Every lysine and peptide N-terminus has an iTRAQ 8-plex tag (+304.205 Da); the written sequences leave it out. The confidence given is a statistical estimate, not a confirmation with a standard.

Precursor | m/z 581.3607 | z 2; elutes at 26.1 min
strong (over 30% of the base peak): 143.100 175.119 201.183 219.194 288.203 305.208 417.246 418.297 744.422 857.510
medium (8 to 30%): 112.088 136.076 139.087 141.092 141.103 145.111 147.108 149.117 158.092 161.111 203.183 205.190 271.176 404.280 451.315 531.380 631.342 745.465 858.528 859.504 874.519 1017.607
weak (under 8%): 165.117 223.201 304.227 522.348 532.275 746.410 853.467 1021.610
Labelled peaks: y1 +R = 175.119, y2 +L = 288.203, y3 +E = 417.246, y4 +D = 532.275, y5 +V = 631.342, y6 +I = 744.422, b1 +I = 418.297, b2 +I = 531.380, b5 +VDE = 874.519, y1-NH3 = 158.092, y2-NH3 = 271.176, imm R-NH3 = 112.088
Possible peptides: {"IIVDELR": "80%", "ILVDELR": "15%"}
Leucine and isoleucine cannot be told apart here.

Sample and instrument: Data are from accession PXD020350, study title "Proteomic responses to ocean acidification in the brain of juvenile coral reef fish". The specimen is from Acanthochromis polyacanthus. Sample details: material: whole brain; time: juvenile, 5 weeks old; extract: protein, tryptic peptides, SCX fractionated; mixed channels: control and elevated CO2 (short-term, long-term, inter-generational) for sensitive and tolerant parental phenotypes. For digestion, trypsin was used. MS used: Q Exactive HF.